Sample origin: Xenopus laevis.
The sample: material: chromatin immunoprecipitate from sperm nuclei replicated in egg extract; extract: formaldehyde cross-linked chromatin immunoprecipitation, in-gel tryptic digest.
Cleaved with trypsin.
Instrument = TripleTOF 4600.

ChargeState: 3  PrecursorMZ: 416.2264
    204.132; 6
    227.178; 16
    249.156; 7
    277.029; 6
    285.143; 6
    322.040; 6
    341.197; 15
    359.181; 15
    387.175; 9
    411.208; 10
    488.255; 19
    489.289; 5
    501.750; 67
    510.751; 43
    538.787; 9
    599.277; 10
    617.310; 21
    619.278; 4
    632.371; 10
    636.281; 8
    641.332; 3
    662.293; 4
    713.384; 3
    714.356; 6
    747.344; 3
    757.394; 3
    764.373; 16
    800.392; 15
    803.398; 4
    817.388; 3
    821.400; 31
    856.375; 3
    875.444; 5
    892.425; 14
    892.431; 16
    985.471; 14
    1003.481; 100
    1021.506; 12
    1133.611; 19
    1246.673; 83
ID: LIQAGFEFHGK - 0.99
Modifications: none | Chemical formula: C59H87N15O15 | Calculated monoisotopic mass: 1245.6506 Da | Error: +5.4 ppm | Share of listed intensity explained: 69% | Bonds covered: 8 of 10 | Protein match: Vitellogenin-A1 (LOC108714181, A0A1L8GLM1) | Residues: 865-875 | Stretches of unproven order: G10-K11
Explained peaks: y2 = 204.132, y3 = 341.197, y4 = 488.255, y5 = 617.310, y6 = 764.373, y7 = 821.400, y7^2+ = 411.208, y8 = 892.431, y9^2+ = 510.751, b2 = 227.178, y6-NH3 = 747.344, y7-H2O = 803.398, y9-NH3 = 1003.481, y9-H2O^2+ = 501.750, p = 1246.673